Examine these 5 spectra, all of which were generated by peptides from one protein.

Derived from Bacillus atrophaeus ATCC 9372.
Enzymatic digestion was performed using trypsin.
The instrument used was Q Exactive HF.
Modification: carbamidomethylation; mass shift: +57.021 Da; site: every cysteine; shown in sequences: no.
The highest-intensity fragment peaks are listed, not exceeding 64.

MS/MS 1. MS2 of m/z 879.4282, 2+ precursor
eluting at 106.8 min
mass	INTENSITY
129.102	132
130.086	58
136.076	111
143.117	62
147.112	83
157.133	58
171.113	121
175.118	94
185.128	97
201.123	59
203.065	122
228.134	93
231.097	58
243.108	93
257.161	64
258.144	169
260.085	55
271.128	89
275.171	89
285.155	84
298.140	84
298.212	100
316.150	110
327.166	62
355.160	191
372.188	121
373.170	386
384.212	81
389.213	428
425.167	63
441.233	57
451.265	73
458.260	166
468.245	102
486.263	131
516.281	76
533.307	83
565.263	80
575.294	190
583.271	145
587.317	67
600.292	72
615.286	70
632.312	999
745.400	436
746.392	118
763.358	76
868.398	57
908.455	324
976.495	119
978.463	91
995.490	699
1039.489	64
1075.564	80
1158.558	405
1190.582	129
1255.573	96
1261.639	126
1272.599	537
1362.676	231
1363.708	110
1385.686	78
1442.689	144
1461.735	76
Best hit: SDLGLNYSYIGWNQK - almost certain
Fragment assignments: 129.102 y1-H2O, 130.086 y1-NH3, 136.076 Y immonium, 143.117 int(LG-CO), 147.112 y1, 171.113 int(LG), 203.065 b2, 228.134 int(LN), 243.108 int(NQ), 257.161 y2-H2O, 258.144 y2-NH3, 275.171 y2, 285.155 int(GLN), 298.140 b3-H2O, 316.150 b3, 355.160 b4-H2O, 372.188 y3-NH3, 373.170 b4, 389.213 y3, 468.245 b5-H2O, 575.294 y4, 583.271 b6-NH3, 600.292 b6, 615.286 y5-NH3, 632.312 y5, 745.400 y6, 763.358 b7, 908.455 y7, 978.463 y8-NH3, 995.490 y8, 1158.558 y9, 1255.573 y10-NH3, 1272.599 y10, 1385.686 y11, 1442.689 y12
Looks chimeric with: ALIVTADVNETVSLSAR [z=2] - 175.118 y1, 185.128 b2, 298.212 b3, 1075.564 y10, 1261.639 y12, 1362.676 y13

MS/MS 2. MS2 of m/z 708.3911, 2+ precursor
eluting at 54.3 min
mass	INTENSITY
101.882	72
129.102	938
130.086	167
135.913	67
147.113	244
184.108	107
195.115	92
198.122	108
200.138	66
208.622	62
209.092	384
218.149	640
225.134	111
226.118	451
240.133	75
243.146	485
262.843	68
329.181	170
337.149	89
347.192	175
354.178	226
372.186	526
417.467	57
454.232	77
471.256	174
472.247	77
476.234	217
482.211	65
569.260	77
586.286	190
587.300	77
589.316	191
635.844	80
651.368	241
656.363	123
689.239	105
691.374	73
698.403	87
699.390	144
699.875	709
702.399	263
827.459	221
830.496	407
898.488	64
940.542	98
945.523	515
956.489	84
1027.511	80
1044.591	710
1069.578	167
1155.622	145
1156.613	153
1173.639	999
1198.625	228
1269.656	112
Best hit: NKEVDKLLEEAK - almost certain
Fragment assignments: 129.102 y1-H2O, 130.086 y1-NH3, 147.113 y1, 200.138 y2-H2O, 218.149 y2, 225.134 b2-H2O, 226.118 b2-NH3, 243.146 b2, 329.181 y3-H2O, 347.192 y3, 354.178 b3-H2O, 372.186 b3, 454.232 b4-NH3, 471.256 b4, 476.234 y4, 569.260 b5-NH3, 586.286 b5, 589.316 y5, 651.368 y11++, 699.390 p-H2O++, 699.875 p-NH3++, 702.399 y6, 827.459 b7, 830.496 y7, 940.542 b8, 945.523 y8, 1044.591 y9, 1069.578 b9, 1155.622 y10-H2O, 1156.613 y10-NH3, 1173.639 y10, 1198.625 b10, 1269.656 b11

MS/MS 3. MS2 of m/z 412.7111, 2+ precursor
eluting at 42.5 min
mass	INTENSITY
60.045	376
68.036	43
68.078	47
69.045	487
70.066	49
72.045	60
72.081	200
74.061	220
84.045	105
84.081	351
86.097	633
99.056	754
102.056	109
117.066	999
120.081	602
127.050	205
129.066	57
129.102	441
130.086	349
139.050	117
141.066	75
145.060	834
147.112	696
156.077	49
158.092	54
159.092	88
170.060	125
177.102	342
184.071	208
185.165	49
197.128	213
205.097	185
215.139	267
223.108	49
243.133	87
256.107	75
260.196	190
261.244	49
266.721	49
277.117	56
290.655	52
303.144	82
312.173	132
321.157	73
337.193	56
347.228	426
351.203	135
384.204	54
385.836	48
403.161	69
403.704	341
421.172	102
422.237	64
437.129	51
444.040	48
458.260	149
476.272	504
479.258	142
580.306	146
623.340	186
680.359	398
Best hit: GSGFESLK - almost certain
Fragment assignments: 60.045 S immonium, 84.045 E-H2O immonium, 84.081 K-NH3 immonium, 86.097 L/I immonium, 102.056 E immonium, 117.066 a2, 120.081 F immonium, 127.050 b2-H2O, 129.102 y1-H2O, 130.086 y1-NH3, 145.060 b2, 147.112 y1, 177.102 int(GF-CO), 184.071 b3-H2O, 205.097 int(GF), 260.196 y2, 277.117 int(FE), 312.173 y5++, 347.228 y3, 403.704 p-H2O++, 421.172 int(SGFE), 458.260 y4-H2O, 476.272 y4, 623.340 y5, 680.359 y6
Looks chimeric with: ELTGAGFK [z=2] - 243.133 b2, 351.203 y3, 422.237 y4, 479.258 y5, 580.306 y6

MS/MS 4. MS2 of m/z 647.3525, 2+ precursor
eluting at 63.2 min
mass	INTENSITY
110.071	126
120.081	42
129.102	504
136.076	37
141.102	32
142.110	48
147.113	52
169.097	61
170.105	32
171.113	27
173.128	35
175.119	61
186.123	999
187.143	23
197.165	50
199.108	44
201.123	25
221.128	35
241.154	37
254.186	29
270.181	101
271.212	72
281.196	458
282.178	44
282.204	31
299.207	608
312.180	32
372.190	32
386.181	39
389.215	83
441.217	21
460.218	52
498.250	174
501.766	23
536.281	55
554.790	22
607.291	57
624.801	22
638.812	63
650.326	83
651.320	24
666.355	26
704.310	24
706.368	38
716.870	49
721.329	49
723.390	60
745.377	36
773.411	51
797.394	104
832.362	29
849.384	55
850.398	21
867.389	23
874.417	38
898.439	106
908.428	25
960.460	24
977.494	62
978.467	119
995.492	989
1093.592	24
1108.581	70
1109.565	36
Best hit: GKIPTFNFNQK - almost certain
Fragment assignments: 120.081 F immonium, 129.102 y1-H2O, 147.113 y1, 169.097 b2-NH3, 171.113 int(PT-CO), 186.123 b2, 199.108 int(PT), 271.212 a3, 281.196 b3-H2O, 282.178 b3-NH3, 299.207 b3, 372.190 y3-NH3, 389.215 y3, 460.218 int(PTFN), 498.250 y8++, 536.281 y4, 554.790 y9++, 607.291 int(PTFNF), 650.326 y5, 721.329 int(PTFNFN), 797.394 y6, 898.439 y7, 978.467 y8-NH3, 995.492 y8, 1108.581 y9

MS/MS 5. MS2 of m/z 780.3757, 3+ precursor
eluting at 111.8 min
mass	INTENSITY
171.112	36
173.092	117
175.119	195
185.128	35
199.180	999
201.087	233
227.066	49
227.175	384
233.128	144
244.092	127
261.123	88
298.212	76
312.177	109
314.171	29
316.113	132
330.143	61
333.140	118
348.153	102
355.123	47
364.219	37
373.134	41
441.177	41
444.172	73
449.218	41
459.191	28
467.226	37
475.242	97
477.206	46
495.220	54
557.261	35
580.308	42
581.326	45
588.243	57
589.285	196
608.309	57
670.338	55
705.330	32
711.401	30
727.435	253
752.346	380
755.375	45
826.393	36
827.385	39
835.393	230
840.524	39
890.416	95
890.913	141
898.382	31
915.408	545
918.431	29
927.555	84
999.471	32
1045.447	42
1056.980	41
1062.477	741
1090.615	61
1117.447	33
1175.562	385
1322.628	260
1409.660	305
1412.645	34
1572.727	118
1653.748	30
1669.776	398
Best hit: LIAEDQPYSFLFYYNYHR - almost certain
Fragment assignments: 173.092 int(AE-CO), 175.119 y1, 185.128 int(IA), 199.180 a2, 201.087 int(AE), 227.175 b2, 233.128 int(PY-CO), 244.092 int(DQ), 261.123 int(PY), 298.212 b3, 312.177 y2, 314.171 int(IAE), 316.113 int(AED), 330.143 int(PYS-H2O), 348.153 int(PYS), 355.123 int(EDQ-H2O), 373.134 int(EDQ), 441.177 int(YYN), 444.172 int(AEDQ), 475.242 y3, 495.220 int(PYSF), 588.243 int(FYYN), 589.285 y4, 608.309 int(PYSFL), 670.338 b6, 705.330 y10++, 752.346 y5, 755.375 int(PYSFLF), 826.393 y12-H2O++, 835.393 y12++, 890.416 y13-H2O++, 890.913 y13-NH3++, 898.382 y6-NH3, 915.408 y6, 999.471 b9-H2O, 1045.447 y7-NH3, 1056.980 y16++, 1062.477 y7, 1175.562 y8, 1322.628 y9, 1409.660 y10, 1572.727 y11, 1669.776 y12

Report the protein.
AppA (BATR1942_03325, A0ABM5LVI0).

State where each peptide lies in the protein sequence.
GSGFESLK (142-149), SDLGLNYSYIGWNQK (282-296), GKIPTFNFNQK (344-354), NKEVDKLLEEAK (468-479), LIAEDQPYSFLFYYNYHR (497-514).

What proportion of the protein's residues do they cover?
12% of the protein: 64 of 541 residues.